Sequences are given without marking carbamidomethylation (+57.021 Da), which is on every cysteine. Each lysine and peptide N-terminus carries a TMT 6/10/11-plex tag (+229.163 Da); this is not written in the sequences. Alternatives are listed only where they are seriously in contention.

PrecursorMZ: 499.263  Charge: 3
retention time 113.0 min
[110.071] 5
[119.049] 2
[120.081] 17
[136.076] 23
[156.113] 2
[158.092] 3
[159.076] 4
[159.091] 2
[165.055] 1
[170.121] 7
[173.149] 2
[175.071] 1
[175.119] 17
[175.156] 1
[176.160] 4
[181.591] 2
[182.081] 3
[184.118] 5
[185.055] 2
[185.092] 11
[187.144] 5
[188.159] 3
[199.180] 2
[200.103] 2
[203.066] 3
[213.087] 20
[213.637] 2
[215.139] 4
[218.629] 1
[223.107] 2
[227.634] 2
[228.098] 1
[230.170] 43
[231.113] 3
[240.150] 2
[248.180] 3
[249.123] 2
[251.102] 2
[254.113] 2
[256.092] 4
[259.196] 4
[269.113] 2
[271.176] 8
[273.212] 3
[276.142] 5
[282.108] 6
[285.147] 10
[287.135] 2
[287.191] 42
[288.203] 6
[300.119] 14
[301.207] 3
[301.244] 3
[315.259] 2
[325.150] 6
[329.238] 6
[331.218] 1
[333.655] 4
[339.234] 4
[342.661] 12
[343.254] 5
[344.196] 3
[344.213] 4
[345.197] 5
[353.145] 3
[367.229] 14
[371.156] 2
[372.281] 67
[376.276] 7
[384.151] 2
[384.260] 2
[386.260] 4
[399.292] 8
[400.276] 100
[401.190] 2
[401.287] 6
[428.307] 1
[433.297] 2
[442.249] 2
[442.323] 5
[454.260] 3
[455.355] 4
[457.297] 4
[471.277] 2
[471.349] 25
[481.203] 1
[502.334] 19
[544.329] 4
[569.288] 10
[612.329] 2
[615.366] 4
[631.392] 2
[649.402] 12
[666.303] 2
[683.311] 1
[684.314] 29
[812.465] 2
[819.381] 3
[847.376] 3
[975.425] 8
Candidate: HSDDYFTLLR
ID confidence: very strong
PTMs: only the fixed ones | Monoisotopic mass: 1494.7670 Da | Explained intensity: 36% | Cleavages seen: 9 of 9
Labelled peaks: 110.071 immonium H; 120.081 immonium F; 136.076 immonium Y; 158.092 y1-NH3; 175.119 y1; 184.118 b1 2+; 218.629 b2-H2O 2+; 227.634 b2 2+; 230.170 intact tag; 271.176 y2-NH3; 276.142 b3-H2O 2+; 285.147 b3 2+; 288.203 y2; 333.655 b4-H2O 2+; 339.234 a1; 342.661 b4 2+; 367.229 b1; 384.260 y3-NH3; 401.287 y3; 454.260 b2; 502.334 y4; 569.288 b3; 631.392 y5-H2O; 649.402 y5; 666.303 b4-H2O; 684.314 b4; 812.465 y6; 819.381 a5; 847.376 b5

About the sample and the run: The sample analysed here came from Sus scrofa domesticus. Conditions of this sample: material: lung tissue; tmt mix: control and hydrogen sulfide inhalation lung samples; fraction: fraction 4. For digestion, trypsin was used. Instrument: Orbitrap Fusion Lumos; fragmentation: HCD.